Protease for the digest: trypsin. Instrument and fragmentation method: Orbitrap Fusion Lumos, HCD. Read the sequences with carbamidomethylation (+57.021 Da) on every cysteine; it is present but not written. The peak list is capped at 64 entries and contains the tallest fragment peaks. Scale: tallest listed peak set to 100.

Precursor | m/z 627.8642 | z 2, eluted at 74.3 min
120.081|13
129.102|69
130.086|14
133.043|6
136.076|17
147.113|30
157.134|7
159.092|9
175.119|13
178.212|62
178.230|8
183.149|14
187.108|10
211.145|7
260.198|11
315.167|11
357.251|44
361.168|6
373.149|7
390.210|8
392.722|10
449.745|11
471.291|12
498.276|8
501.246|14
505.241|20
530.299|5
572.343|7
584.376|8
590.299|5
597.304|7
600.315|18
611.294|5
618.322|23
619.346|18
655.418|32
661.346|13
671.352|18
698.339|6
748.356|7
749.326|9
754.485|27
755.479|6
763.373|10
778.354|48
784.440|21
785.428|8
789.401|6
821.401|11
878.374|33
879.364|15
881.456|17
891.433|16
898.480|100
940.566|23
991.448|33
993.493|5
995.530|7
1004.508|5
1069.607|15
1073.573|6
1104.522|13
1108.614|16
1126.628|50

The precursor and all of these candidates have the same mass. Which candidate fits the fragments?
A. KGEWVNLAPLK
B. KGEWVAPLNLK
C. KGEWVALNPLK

It's C: KGEWVALNPLK. How many b and y ions match? 16 for A, 15 for B and 21 for C.

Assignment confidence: 99%
Peaks accounted for:
ion	m/z
y_1	147.113
y_2	260.198
y_3	357.251
y_4	471.291
y_5	584.376
y_6	655.418
y_7	754.485
y_8	940.566
y_9	1069.607
y_10	1126.628
b_3	315.167
b_4	501.246
b_5	600.315
b_6	671.352
b_7	784.440
b_7++	392.722
b_8	898.480
b_8++	449.745
b_9	995.530
b_9++	498.276
b_10	1108.614
y_1-H2O	129.102
y_1-NH3	130.086
b_8-NH3	881.456
prec-NH3++	619.346
PL-CO internal	183.149
PL internal	211.145
GEW internal	373.149
Imm-W	159.092